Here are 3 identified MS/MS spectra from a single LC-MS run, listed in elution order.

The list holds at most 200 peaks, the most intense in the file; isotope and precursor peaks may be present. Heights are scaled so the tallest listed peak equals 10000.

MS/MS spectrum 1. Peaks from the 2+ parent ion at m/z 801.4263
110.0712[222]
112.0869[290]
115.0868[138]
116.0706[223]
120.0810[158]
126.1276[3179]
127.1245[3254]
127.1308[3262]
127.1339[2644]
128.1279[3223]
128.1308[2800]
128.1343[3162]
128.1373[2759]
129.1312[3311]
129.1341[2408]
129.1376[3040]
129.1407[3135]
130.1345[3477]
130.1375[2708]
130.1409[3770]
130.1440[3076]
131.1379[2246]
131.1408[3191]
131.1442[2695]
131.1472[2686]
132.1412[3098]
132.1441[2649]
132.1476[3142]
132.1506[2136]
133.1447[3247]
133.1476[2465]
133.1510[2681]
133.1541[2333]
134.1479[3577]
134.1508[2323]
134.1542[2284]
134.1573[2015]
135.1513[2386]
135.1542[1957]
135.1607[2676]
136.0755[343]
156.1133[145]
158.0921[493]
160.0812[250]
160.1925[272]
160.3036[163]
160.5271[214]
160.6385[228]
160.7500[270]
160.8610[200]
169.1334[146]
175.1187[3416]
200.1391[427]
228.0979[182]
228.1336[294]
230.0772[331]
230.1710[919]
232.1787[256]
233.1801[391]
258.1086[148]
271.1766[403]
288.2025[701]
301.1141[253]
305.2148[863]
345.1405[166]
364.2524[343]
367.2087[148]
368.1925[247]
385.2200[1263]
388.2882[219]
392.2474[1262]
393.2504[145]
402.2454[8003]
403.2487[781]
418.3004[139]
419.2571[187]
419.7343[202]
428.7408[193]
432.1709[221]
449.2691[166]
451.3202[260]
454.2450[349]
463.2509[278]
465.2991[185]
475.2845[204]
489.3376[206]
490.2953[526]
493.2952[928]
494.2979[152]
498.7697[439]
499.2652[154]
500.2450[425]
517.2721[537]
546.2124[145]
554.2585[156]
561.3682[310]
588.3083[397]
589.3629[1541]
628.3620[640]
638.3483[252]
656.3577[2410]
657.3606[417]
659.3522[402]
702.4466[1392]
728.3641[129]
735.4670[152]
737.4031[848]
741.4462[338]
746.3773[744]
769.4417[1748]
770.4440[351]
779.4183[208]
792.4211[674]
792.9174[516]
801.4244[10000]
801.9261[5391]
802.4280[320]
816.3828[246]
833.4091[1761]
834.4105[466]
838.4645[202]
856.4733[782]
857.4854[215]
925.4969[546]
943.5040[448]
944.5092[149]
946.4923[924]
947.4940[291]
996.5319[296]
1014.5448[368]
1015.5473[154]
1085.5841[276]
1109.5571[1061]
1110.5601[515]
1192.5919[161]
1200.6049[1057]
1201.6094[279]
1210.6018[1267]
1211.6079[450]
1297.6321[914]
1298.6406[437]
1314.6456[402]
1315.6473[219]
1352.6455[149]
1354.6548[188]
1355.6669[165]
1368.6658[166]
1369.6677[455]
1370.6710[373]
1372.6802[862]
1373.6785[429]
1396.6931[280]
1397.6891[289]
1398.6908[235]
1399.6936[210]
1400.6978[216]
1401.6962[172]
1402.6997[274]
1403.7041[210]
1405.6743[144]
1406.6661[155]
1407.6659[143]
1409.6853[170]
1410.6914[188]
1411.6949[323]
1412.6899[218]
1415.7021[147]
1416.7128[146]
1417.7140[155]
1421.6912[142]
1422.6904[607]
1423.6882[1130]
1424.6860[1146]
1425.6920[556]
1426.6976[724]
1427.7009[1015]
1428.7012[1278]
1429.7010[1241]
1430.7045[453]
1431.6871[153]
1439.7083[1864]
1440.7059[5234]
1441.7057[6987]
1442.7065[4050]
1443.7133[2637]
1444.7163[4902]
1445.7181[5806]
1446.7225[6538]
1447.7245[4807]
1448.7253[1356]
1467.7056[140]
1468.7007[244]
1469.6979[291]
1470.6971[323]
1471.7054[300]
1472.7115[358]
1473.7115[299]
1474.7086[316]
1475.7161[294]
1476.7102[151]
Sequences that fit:
1) (+304.21)-STYISSAADNIR: confident
Peak identities: {"112.0869": "immonium R-NH3", "126.1276": "reporter", "127.1245": "reporter", "127.1308": "reporter", "127.1339": "reporter", "128.1279": "reporter", "128.1308": "reporter", "128.1343": "reporter", "128.1373": "reporter", "129.1312": "reporter", "129.1341": "reporter", "129.1376": "reporter", "129.1407": "reporter", "130.1345": "reporter", "130.1375": "reporter", "130.1409": "reporter", "130.1440": "reporter", "131.1379": "reporter", "131.1408": "reporter", "131.1442": "reporter", "131.1472": "reporter", "132.1412": "reporter", "132.1441": "reporter", "132.1476": "reporter", "132.1506": "reporter", "133.1447": "reporter", "133.1476": "reporter", "133.1510": "reporter", "133.1541": "reporter", "134.1479": "reporter", "134.1508": "reporter", "134.1542": "reporter", "134.1573": "reporter", "135.1513": "reporter", "135.1542": "reporter", "135.1607": "reporter", "136.0755": "immonium Y", "158.0921": "y1-NH3", "175.1187": "y1", "258.1086": "int(AAD)", "271.1766": "y2-NH3", "288.2025": "y2", "301.1141": "int(ADN)", "305.2148": "intact tag", "345.1405": "int(SAAD)", "364.2524": "a1", "385.2200": "y3-NH3", "392.2474": "b1", "393.2504": "b1 isotope", "402.2454": "y3", "403.2487": "y3 isotope", "465.2991": "a2", "475.2845": "b2-H2O", "493.2952": "b2", "494.2979": "b2 isotope", "499.2652": "y4-H2O", "500.2450": "y4-NH3", "517.2721": "y4", "588.3083": "y5", "628.3620": "a3", "638.3483": "b3-H2O", "656.3577": "b3", "657.3606": "b3 isotope", "659.3522": "y6", "728.3641": "y7-H2O", "741.4462": "a4", "746.3773": "y7", "769.4417": "b4", "770.4440": "b4 isotope", "792.4211": "precursor-H2O^2+", "792.9174": "precursor-H2O^2+ isotope", "801.4244": "precursor^2+", "801.9261": "precursor^2+ isotope", "802.4280": "precursor^2+ 2nd isotope", "816.3828": "y8-NH3", "833.4091": "y8", "834.4105": "y8 isotope", "838.4645": "b5-H2O", "856.4733": "b5", "925.4969": "b6-H2O", "943.5040": "b6", "944.5092": "b6 isotope", "946.4923": "y9", "947.4940": "y9 isotope", "996.5319": "b7-H2O", "1014.5448": "b7", "1015.5473": "b7 isotope", "1085.5841": "b8", "1109.5571": "y10", "1110.5601": "y10 isotope", "1192.5919": "y11-H2O", "1200.6049": "b9", "1201.6094": "b9 isotope", "1210.6018": "y11", "1211.6079": "y11 isotope", "1297.6321": "b10-NH3", "1298.6406": "b10-NH3 isotope", "1314.6456": "b10", "1315.6473": "b10 isotope"}

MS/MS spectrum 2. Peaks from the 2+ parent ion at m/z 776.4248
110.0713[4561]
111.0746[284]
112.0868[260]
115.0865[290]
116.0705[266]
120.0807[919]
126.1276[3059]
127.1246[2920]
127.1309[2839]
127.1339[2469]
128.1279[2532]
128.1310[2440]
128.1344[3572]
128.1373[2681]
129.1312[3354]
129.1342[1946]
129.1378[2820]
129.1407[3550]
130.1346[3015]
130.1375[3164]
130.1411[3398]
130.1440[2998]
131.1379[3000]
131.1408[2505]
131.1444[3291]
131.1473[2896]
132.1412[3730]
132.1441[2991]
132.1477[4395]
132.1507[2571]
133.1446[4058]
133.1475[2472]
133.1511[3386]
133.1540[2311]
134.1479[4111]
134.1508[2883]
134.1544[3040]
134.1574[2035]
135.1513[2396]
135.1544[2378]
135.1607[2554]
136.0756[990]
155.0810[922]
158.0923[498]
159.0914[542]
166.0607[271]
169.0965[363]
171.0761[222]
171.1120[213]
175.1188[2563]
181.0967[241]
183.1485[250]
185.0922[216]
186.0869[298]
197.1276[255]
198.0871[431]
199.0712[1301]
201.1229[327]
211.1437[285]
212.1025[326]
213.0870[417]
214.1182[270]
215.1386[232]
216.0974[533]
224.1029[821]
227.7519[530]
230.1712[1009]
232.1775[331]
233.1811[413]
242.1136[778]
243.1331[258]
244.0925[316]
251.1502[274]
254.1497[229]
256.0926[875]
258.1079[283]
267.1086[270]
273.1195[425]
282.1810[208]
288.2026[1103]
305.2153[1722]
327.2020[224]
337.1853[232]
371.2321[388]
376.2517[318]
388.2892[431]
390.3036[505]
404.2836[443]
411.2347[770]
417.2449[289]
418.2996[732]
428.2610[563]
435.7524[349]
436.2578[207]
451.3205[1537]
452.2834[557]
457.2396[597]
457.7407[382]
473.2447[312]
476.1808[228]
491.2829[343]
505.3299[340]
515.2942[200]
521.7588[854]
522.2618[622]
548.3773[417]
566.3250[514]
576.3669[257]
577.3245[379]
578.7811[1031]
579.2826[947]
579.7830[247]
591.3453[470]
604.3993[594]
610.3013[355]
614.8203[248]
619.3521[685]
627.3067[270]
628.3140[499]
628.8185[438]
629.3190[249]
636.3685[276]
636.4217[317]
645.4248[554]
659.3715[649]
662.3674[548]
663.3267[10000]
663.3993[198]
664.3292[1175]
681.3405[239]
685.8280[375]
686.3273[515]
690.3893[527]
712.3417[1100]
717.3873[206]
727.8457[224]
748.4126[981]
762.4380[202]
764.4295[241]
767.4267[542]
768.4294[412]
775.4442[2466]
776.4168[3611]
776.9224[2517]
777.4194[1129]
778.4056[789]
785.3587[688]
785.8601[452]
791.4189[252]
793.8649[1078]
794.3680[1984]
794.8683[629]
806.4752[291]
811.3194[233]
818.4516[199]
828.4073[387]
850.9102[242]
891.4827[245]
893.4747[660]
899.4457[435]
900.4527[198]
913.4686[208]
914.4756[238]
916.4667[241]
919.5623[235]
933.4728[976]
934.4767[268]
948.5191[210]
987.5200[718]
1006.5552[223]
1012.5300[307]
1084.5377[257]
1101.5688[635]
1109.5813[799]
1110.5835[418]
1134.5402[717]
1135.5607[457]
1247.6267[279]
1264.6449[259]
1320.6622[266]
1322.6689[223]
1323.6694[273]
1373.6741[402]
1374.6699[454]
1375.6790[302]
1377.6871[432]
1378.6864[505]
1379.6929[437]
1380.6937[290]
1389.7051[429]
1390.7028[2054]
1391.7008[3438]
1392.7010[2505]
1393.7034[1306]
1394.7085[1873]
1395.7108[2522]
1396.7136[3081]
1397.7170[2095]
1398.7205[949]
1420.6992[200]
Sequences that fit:
1) (+304.21)-ISMQELEELR: fairly confident
Peak identities: {"112.0868": "immonium R-NH3", "126.1276": "reporter", "127.1246": "reporter", "127.1309": "reporter", "127.1339": "reporter", "128.1279": "reporter", "128.1310": "reporter", "128.1344": "reporter", "128.1373": "reporter", "129.1312": "reporter", "129.1342": "reporter", "129.1378": "reporter", "129.1407": "reporter", "130.1346": "reporter", "130.1375": "reporter", "130.1411": "reporter", "130.1440": "reporter", "131.1379": "reporter", "131.1408": "reporter", "131.1444": "reporter", "131.1473": "reporter", "132.1412": "reporter", "132.1441": "reporter", "132.1477": "reporter", "132.1507": "reporter", "133.1446": "reporter", "133.1475": "reporter", "133.1511": "reporter", "133.1540": "reporter", "134.1479": "reporter", "134.1508": "reporter", "134.1544": "reporter", "134.1574": "reporter", "135.1513": "reporter", "135.1544": "reporter", "135.1607": "reporter", "158.0923": "y1-NH3", "175.1188": "y1", "288.2026": "y2", "305.2153": "intact tag", "390.3036": "a1", "417.2449": "y3", "418.2996": "b1", "505.3299": "b2", "636.3685": "b3", "659.3715": "y5", "764.4295": "b4", "776.4168": "precursor^2+", "776.9224": "precursor^2+ isotope", "777.4194": "precursor^2+ 2nd isotope", "893.4747": "b5", "899.4457": "y7-NH3", "900.4527": "y7-NH3 isotope", "916.4667": "y7", "1006.5552": "b6", "1134.5402": "y9", "1264.6449": "b8"}
Likely interfering peptide: (+304.21)-WQAQDLATPLAFAHNPSR [z=3] - y4 473.2447, y5 610.3013, b2 619.3521, y6 681.3405, b3 690.3893, b4 818.4516, y7 828.4073, b5 933.4728, y9 1012.5300, y10 1109.5813

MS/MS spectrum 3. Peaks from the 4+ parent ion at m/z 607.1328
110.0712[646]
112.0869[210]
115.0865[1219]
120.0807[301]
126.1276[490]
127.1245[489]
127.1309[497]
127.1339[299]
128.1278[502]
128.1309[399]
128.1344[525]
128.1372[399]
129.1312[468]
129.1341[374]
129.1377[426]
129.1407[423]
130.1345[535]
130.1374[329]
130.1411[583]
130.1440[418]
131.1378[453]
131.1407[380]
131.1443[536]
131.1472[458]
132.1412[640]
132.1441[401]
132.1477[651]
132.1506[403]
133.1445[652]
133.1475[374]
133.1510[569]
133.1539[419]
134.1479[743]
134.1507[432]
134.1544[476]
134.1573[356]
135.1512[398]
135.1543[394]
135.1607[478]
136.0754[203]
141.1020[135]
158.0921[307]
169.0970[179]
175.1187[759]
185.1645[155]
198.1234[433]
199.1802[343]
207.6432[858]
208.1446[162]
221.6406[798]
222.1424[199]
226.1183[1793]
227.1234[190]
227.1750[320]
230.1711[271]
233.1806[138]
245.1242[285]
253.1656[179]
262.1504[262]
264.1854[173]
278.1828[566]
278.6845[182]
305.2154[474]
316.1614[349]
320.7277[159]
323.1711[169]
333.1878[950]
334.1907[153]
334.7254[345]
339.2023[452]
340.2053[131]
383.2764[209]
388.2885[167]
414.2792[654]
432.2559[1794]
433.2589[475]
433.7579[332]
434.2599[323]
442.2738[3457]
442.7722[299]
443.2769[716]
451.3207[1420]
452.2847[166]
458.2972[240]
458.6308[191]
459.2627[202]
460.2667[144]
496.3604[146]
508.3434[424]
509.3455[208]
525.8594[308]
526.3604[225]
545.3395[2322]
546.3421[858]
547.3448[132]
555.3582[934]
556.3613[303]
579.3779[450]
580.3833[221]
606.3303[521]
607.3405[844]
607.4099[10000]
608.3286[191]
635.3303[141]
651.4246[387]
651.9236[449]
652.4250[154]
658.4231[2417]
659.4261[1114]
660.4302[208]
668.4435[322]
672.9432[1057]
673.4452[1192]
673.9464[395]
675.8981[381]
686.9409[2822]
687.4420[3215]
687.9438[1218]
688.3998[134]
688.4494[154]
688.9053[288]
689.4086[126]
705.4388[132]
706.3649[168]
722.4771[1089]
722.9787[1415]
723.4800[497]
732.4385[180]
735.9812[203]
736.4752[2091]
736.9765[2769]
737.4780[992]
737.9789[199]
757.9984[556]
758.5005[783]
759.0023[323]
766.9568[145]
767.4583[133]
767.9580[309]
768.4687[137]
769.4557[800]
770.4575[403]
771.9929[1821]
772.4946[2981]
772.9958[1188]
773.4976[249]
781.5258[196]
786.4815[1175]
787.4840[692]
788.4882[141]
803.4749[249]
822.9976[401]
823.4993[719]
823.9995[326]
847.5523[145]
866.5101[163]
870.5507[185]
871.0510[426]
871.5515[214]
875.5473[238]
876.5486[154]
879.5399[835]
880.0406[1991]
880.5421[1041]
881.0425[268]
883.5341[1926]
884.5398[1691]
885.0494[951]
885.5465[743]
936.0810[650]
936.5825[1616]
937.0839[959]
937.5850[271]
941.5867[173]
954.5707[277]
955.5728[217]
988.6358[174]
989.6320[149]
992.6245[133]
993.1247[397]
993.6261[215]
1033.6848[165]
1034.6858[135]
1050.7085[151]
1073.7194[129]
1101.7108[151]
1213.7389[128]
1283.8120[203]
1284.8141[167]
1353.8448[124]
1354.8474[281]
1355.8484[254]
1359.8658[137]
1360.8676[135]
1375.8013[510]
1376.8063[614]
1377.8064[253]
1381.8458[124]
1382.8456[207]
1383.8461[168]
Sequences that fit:
1) (+304.21)-HLLLLRPPGAVAPQLLVASR: confident
Peak identities: {"110.0712": "immonium H", "112.0869": "immonium R-NH3", "126.1276": "reporter", "127.1245": "reporter", "127.1309": "reporter", "127.1339": "reporter", "128.1278": "reporter", "128.1309": "reporter", "128.1344": "reporter", "128.1372": "reporter", "129.1312": "reporter", "129.1341": "reporter", "129.1377": "reporter", "129.1407": "reporter", "130.1345": "reporter", "130.1374": "reporter", "130.1411": "reporter", "130.1440": "reporter", "131.1378": "reporter", "131.1407": "reporter", "131.1443": "reporter", "131.1472": "reporter", "132.1412": "reporter", "132.1441": "reporter", "132.1477": "reporter", "132.1506": "reporter", "133.1445": "reporter", "133.1475": "reporter", "133.1510": "reporter", "133.1539": "reporter", "134.1479": "reporter", "134.1507": "reporter", "134.1544": "reporter", "134.1573": "reporter", "135.1512": "reporter", "135.1543": "reporter", "135.1607": "reporter", "141.1020": "int(AP-CO)", "158.0921": "y1-NH3", "169.0970": "int(AP)", "175.1187": "y1", "198.1234": "int(PQ-CO)", "199.1802": "int(LL-CO)", "221.6406": "b1^2+", "222.1424": "b1^2+ isotope", "226.1183": "int(PQ)", "227.1234": "int(PQ) isotope", "227.1750": "int(LL)", "245.1242": "y2-NH3", "262.1504": "y2", "278.1828": "b2^2+", "278.6845": "b2^2+ isotope", "305.2154": "intact tag", "316.1614": "y3-NH3", "323.1711": "int(PPGA)", "333.1878": "y3", "334.1907": "y3 isotope", "334.7254": "b3^2+", "339.2023": "int(PQL)", "340.2053": "int(PQL) isotope", "383.2764": "int(LLR)", "414.2792": "a1", "432.2559": "y4", "433.2589": "y4 isotope", "442.2738": "b1", "443.2769": "b1 isotope", "452.2847": "int(PQLL)", "458.2972": "b10^3+", "458.6308": "b10^3+ isotope", "496.3604": "int(LLLR)", "525.8594": "b6^2+", "526.3604": "b6^2+ isotope", "545.3395": "y5", "546.3421": "y5 isotope", "547.3448": "y5 2nd isotope", "555.3582": "b2", "556.3613": "b2 isotope", "651.4246": "b9^2+", "651.9236": "b9^2+ isotope", "652.4250": "b9^2+ 2nd isotope", "658.4231": "y6", "659.4261": "y6 isotope", "660.4302": "y6 2nd isotope", "668.4435": "b3", "686.9409": "b10^2+", "687.4420": "b10^2+ isotope", "687.9438": "b10^2+ 2nd isotope", "688.3998": "y14^2+", "688.4494": "b10^2+ 3rd isotope", "736.4752": "b11^2+", "736.9765": "b11^2+ isotope", "737.4780": "b11^2+ 2nd isotope", "737.9789": "b11^2+ 3rd isotope", "769.4557": "y7-NH3", "770.4575": "y7-NH3 isotope", "771.9929": "b12^2+", "772.4946": "b12^2+ isotope", "772.9958": "b12^2+ 2nd isotope", "773.4976": "b12^2+ 3rd isotope", "781.5258": "b4", "786.4815": "y7", "787.4840": "y7 isotope", "788.4882": "y7 2nd isotope", "822.9976": "y16^2+", "823.4993": "y16^2+ isotope", "823.9995": "y16^2+ 2nd isotope", "866.5101": "y8-NH3", "875.5473": "b14-H2O^2+", "879.5399": "y17^2+", "883.5341": "y8", "884.5398": "y8 isotope", "885.5465": "y8 2nd isotope", "936.0810": "y18^2+", "954.5707": "y9", "955.5728": "y9 isotope", "988.6358": "b16-H2O^2+", "992.6245": "y19^2+", "1033.6848": "b6-NH3", "1034.6858": "b6-NH3 isotope", "1050.7085": "b6", "1375.8013": "y14", "1376.8063": "y14 isotope", "1377.8064": "y14 2nd isotope"}

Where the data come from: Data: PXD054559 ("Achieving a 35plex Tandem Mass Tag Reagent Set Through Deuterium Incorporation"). Species: Homo sapiens. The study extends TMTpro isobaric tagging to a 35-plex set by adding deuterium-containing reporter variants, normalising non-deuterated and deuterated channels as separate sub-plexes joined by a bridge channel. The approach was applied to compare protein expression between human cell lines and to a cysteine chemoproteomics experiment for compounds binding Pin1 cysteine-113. Experimental condition: material: cells. Protease: trypsin. Fragmentation was done with HCD.